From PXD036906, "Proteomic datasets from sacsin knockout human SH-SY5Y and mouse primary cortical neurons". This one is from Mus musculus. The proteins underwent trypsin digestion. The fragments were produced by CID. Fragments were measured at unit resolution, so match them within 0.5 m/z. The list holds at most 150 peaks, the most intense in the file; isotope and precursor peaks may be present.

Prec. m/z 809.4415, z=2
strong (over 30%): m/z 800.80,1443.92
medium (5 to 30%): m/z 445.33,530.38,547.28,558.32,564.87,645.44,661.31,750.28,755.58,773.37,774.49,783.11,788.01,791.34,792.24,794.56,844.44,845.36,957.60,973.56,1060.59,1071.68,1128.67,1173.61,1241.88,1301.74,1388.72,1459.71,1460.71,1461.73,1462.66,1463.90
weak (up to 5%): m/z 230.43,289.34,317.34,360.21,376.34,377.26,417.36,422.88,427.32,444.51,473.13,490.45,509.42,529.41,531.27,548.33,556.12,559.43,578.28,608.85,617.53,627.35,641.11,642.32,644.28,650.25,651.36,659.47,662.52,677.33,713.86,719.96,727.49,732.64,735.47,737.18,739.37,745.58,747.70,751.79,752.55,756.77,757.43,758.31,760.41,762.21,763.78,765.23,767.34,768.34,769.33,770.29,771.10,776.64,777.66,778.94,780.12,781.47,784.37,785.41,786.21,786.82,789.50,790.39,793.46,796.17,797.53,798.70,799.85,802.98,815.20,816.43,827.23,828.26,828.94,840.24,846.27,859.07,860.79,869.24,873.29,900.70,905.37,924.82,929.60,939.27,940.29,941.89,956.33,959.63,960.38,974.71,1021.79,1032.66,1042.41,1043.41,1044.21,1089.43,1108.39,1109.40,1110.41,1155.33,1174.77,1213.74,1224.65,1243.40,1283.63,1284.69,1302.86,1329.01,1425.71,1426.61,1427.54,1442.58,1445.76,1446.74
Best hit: [+229.1629]-SQLSQALNGLSDR
Reliability: 99%
Modified residues: a TMT 6/10/11-plex tag on the N-terminus | Formula: C64[13C]4H117N20[15N]O24 | Calculated monoisotopic mass: 1616.8685 Da | Matched intensity: 58% | Organism: Mus musculus | Measured neutral mass: 1616.868 Da
Explained peaks:
y3 377.26
y5 547.28
y6 661.31
y7 774.49
y9 973.56
y10 1060.59
y11 1173.61
y12 1301.74
b1 317.34
b2 445.33
b3 558.32
b4 645.44
b5 773.37
b6 844.44
b7 957.60
b8 1071.68
b9 1128.67
b10 1241.88
b12 1443.92
y3-NH3 360.21
y6-NH3 644.28
y7-NH3 757.43
b2-H2O 427.32
b4-H2O 627.35
b5-H2O 755.58
b12-H2O 1425.71
a2 417.36
a3 530.38
a5 745.58
precursor-H2O 2+ 800.80
y5 isotope 548.33
b3 isotope 559.43
b5-H2O isotope 756.77
y7-NH3 isotope 758.31
y9 isotope 974.71
y11 isotope 1174.77
y12 isotope 1302.86